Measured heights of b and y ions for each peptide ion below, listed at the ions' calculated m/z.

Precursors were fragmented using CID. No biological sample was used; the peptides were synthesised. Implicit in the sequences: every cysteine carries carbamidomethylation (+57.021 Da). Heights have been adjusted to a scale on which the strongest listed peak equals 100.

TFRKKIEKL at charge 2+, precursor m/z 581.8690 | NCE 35
<pre>
1. 260.197 Th, 6 (y2)
2. 389.239 Th, 3 (y3)
3. 405.224 Th, 2 (b3)
4. 452.274 Th, 11 (b7²⁺)
5. 502.324 Th, 3 (y4)
6. 516.322 Th, 100 (b8²⁺)
7. 533.319 Th, 3 (b4)
8. 630.419 Th, 2 (y5)
9. 661.414 Th, 5 (b5)
10. 758.513 Th, 2 (y6)
11. 774.498 Th, 8 (b6)
12. 903.541 Th, 19 (b7)
</pre>

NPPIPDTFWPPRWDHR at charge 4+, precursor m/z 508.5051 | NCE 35
<pre>
1. 175.119 Th, 2 (y1)
2. 212.103 Th, 4 (b2)
3. 309.156 Th, 1 (b3)
4. 312.178 Th, 11 (y2)
5. 321.835 Th, 14 (y7³⁺)
6. 383.862 Th, 36 (y8³⁺)
7. 385.196 Th, 3 (y5²⁺)
8. 422.240 Th, 16 (b4)
9. 427.205 Th, 3 (y3)
10. 432.884 Th, 21 (y9³⁺)
11. 433.723 Th, 25 (y6²⁺)
12. 466.567 Th, 10 (y10³⁺)
13. 482.249 Th, 100 (y7²⁺)
14. 519.293 Th, 2 (b5)
15. 537.260 Th, 7 (y12³⁺)
16. 575.289 Th, 90 (y8²⁺)
17. 607.306 Th, 30 (y14³⁺)
18. 613.284 Th, 3 (y4)
19. 634.320 Th, 14 (b6)
20. 639.657 Th, 4 (y15³⁺)
21. 648.823 Th, 15 (y9²⁺)
22. 699.347 Th, 7 (y10²⁺)
23. 735.367 Th, 20 (b7)
24. 756.860 Th, 2 (y11²⁺)
25. 805.387 Th, 6 (y12²⁺)
26. 866.438 Th, 2 (y6)
27. 882.436 Th, 22 (b8)
28. 1068.515 Th, 1 (b9)
</pre>

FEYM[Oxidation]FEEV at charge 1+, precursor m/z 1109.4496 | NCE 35
<pre>
1. 376.171 Th, 1 (y3)
2. 440.182 Th, 8 (b3)
3. 523.240 Th, 4 (y4)
4. 587.217 Th, 27 (b4)
5. 670.275 Th, 13 (y5)
6. 734.285 Th, 22 (b5)
7. 833.339 Th, 20 (y6)
8. 863.328 Th, 50 (b6)
9. 962.381 Th, 2 (y7)
10. 992.371 Th, 100 (b7)
</pre>

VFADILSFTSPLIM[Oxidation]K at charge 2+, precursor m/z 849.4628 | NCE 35
<pre>
1. 247.144 Th, 1 (b2)
2. 294.148 Th, 14 (y2)
3. 318.181 Th, 2 (b3)
4. 407.232 Th, 12 (y3)
5. 433.208 Th, 9 (b4)
6. 520.316 Th, 3 (y4)
7. 546.292 Th, 19 (b5)
8. 576.820 Th, 1 (y10²⁺)
9. 617.369 Th, 79 (y5)
10. 633.362 Th, 4 (y11²⁺)
11. 659.376 Th, 31 (b6)
12. 690.876 Th, 2 (y12²⁺)
13. 704.401 Th, 95 (y6)
14. 726.394 Th, 2 (y13²⁺)
15. 746.408 Th, 14 (b7)
16. 799.929 Th, 6 (y14²⁺)
17. 805.449 Th, 93 (y7)
18. 893.477 Th, 24 (b8)
19. 952.517 Th, 53 (y8)
20. 994.524 Th, 19 (b9)
21. 1039.549 Th, 100 (y9)
22. 1081.556 Th, 11 (b10)
23. 1152.633 Th, 62 (y10)
24. 1265.717 Th, 6 (y11)
25. 1291.693 Th, 7 (b12)
26. 1380.744 Th, 4 (y12)
27. 1404.777 Th, 10 (b13)
28. 1451.781 Th, 5 (y13)
29. 1551.813 Th, 6 (b14)
</pre>

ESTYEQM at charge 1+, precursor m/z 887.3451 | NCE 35
<pre>
1. 278.117 Th, 6 (y2)
2. 407.159 Th, 11 (y3)
3. 481.193 Th, 4 (b4)
4. 570.223 Th, 17 (y4)
5. 610.235 Th, 35 (b5)
6. 671.271 Th, 24 (y5)
7. 738.294 Th, 100 (b6)
8. 758.303 Th, 4 (y6)
</pre>

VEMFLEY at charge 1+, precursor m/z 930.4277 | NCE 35
<pre>
1. 311.124 Th, 1 (y2)
2. 360.159 Th, 4 (b3)
3. 424.208 Th, 2 (y3)
4. 507.227 Th, 8 (b4)
5. 571.276 Th, 5 (y4)
6. 620.311 Th, 35 (b5)
7. 702.317 Th, 9 (y5)
8. 749.354 Th, 100 (b6)
</pre>

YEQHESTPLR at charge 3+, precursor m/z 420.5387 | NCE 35
<pre>
1. 175.119 Th, 9 (y1)
2. 193.132 Th, 19 (y3²⁺)
3. 243.655 Th, 5 (y4²⁺)
4. 279.619 Th, 7 (b4²⁺)
5. 288.203 Th, 9 (y2)
6. 293.113 Th, 45 (b2)
7. 344.140 Th, 28 (b5²⁺)
8. 351.693 Th, 2 (y6²⁺)
9. 385.256 Th, 100 (y3)
10. 387.656 Th, 12 (b6²⁺)
11. 438.180 Th, 16 (b7²⁺)
12. 484.251 Th, 86 (y8²⁺)
13. 486.303 Th, 21 (y4)
14. 543.249 Th, 2 (b9²⁺)
15. 548.773 Th, 47 (y9²⁺)
16. 558.231 Th, 12 (b4)
17. 573.336 Th, 38 (y5)
18. 687.273 Th, 3 (b5)
19. 702.378 Th, 12 (y6)
20. 774.305 Th, 3 (b6)
21. 875.353 Th, 5 (b7)
</pre>

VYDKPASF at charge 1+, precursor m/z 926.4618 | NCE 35
<pre>
1. 263.139 Th, 3 (b2)
2. 378.166 Th, 29 (b3)
3. 421.208 Th, 42 (y4)
4. 506.261 Th, 32 (b4)
5. 549.303 Th, 35 (y5)
6. 603.314 Th, 11 (b5)
7. 664.330 Th, 32 (y6)
8. 674.351 Th, 33 (b6)
9. 761.383 Th, 100 (b7)
10. 827.393 Th, 5 (y7)
</pre>

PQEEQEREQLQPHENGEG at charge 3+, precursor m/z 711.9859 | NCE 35
<pre>
1. 226.119 Th, 15 (b2)
2. 262.103 Th, 4 (y3)
3. 321.628 Th, 3 (y6²⁺)
4. 355.161 Th, 12 (b3)
5. 370.154 Th, 5 (y7²⁺)
6. 376.146 Th, 5 (y4)
7. 434.183 Th, 9 (y8²⁺)
8. 449.207 Th, 5 (b7²⁺)
9. 484.204 Th, 12 (b4)
10. 490.725 Th, 1 (y9²⁺)
11. 505.189 Th, 6 (y5)
12. 513.728 Th, 11 (b8²⁺)
13. 554.755 Th, 3 (y10²⁺)
14. 577.757 Th, 20 (b9²⁺)
15. 612.262 Th, 11 (b5)
16. 619.276 Th, 12 (y11²⁺)
17. 634.299 Th, 28 (b10²⁺)
18. 642.248 Th, 15 (y6)
19. 697.326 Th, 26 (y12²⁺)
20. 698.329 Th, 81 (b11²⁺)
21. 739.301 Th, 76 (y7)
22. 741.305 Th, 11 (b6)
23. 746.855 Th, 5 (b12²⁺)
24. 761.848 Th, 11 (y13²⁺)
25. 815.384 Th, 41 (b13²⁺)
26. 825.877 Th, 18 (y14²⁺)
27. 867.359 Th, 9 (y8)
28. 879.906 Th, 41 (b14²⁺)
29. 890.398 Th, 12 (y15²⁺)
30. 897.406 Th, 4 (b7)
31. 936.927 Th, 16 (b15²⁺)
32. 954.920 Th, 100 (y16²⁺)
33. 965.438 Th, 12 (b16²⁺)
34. 980.443 Th, 6 (y9)
35. 1018.949 Th, 15 (y17²⁺)
36. 1026.449 Th, 4 (b8)
37. 1029.959 Th, 4 (b17²⁺)
38. 1108.502 Th, 3 (y10)
39. 1154.507 Th, 4 (b9)
40. 1237.544 Th, 3 (y11)
41. 1267.591 Th, 4 (b10)
42. 1395.650 Th, 5 (b11)
</pre>

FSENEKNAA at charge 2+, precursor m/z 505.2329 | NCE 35
<pre>
1. 161.092 Th, 8 (y2)
2. 202.119 Th, 2 (y4²⁺)
3. 235.108 Th, 22 (b2)
4. 275.135 Th, 3 (y3)
5. 364.150 Th, 6 (b3)
6. 388.183 Th, 5 (y7²⁺)
7. 403.230 Th, 20 (y4)
8. 425.190 Th, 11 (b7²⁺)
9. 431.699 Th, 6 (y8²⁺)
10. 460.709 Th, 100 (b8²⁺)
11. 478.193 Th, 17 (b4)
12. 532.273 Th, 15 (y5)
13. 607.236 Th, 29 (b5)
14. 646.315 Th, 29 (y6)
15. 735.331 Th, 12 (b6)
16. 775.358 Th, 49 (y7)
17. 849.374 Th, 18 (b7)
18. 862.390 Th, 14 (y8)
19. 920.411 Th, 6 (b8)
</pre>